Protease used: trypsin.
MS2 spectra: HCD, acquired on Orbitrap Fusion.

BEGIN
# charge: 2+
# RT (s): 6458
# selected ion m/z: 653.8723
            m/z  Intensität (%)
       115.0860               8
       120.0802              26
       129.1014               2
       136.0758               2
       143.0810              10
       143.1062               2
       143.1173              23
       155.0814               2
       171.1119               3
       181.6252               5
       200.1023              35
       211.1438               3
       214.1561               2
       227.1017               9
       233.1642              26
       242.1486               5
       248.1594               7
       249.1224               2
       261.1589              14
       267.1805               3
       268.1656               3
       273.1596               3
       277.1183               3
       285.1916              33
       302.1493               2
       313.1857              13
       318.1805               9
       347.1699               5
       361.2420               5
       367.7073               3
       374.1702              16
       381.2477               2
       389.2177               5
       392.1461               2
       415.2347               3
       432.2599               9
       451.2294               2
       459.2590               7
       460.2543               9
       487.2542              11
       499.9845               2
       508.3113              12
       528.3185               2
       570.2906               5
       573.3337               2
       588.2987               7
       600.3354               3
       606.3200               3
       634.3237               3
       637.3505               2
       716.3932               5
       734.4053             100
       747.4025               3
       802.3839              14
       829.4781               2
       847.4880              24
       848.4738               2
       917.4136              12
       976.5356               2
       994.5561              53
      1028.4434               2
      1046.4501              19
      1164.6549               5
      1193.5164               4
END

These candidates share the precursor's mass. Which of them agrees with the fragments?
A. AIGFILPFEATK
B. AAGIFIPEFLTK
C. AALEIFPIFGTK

Which one? B, AAGIFIPEFLTK. b and y ions matched in the spectrum: 3 for A, 14 for B and 3 for C.

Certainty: 0.99
Fragment annotation:
248.1594 y2
361.2420 y3
508.3113 y4
637.3505 y5
734.4053 y6
367.7073 y6²⁺
847.4880 y7
994.5561 y8
1164.6549 y10
143.0810 b2
200.1023 b3
313.1857 b4
460.2543 b5
573.3337 b6
129.1014 y1-H2O
716.3932 y6-H2O
829.4781 y7-H2O
115.0860 a2
285.1916 a4
432.2599 a5
143.1173 int GI-CO
171.1119 int GI
211.1438 int IP
227.1017 int PE
233.1642 int IF-CO
242.1486 int AGI
249.1224 int EF-CO
261.1589 int IF
277.1183 int EF
318.1805 int GIF
374.1702 int PEF
389.2177 int AGIF
487.2542 int FIPE
588.2987 int PEFLT
120.0802 imm F